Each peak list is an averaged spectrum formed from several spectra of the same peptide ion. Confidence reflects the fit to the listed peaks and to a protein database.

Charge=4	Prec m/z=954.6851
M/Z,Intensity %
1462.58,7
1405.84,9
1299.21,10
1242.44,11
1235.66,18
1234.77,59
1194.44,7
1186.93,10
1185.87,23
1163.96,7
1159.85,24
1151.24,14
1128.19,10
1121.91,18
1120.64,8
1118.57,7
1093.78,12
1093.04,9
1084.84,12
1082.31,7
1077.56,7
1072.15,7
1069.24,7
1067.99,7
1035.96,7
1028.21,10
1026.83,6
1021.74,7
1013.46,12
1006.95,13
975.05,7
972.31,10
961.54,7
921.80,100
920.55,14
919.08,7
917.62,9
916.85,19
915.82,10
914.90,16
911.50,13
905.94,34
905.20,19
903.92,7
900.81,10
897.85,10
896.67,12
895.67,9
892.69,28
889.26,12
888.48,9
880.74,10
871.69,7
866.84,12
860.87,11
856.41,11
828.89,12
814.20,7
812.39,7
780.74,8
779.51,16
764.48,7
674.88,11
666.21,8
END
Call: SHIINTLINDNIS[Phospho]DDENNSVYSQSHIFFNEQK (uncertain); else SHIINTLINDNISDDENNS[Phospho]VYSQSHIFFNEQK (outside chance); else SHIINTLINDNISDDENNSVYSQS[Phospho]HIFFNEQK (outside chance); else SHIINTLINDNISDDENNSVYS[Phospho]QSHIFFNEQK (outside chance)
Annotation for the first candidate:
* 764.48 = y12 2+
* 779.51 = b7
* 812.39 = y6
* 814.20 = y13 2+
* 889.26 = b16-H3PO4 2+
* 892.69 = b8
* 1013.46 = y25 3+
* 1084.84 = y27 3+ or y18-H2O 2+
* 1093.78 = y18 2+ or a10
* 1121.91 = b10
* 1151.24 = y19 2+
* 1185.87 = y20-H3PO4 2+
* 1234.77 = y20 2+
* 1242.44 = y21-H3PO4 2+
* 1299.21 = y22-H3PO4 2+
* 1405.84 = y23 2+

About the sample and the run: The material is from Plasmodium falciparum. Fragmentation was carried out by CID. Low-resolution MS/MS; allow 0.5 m/z on fragment masses.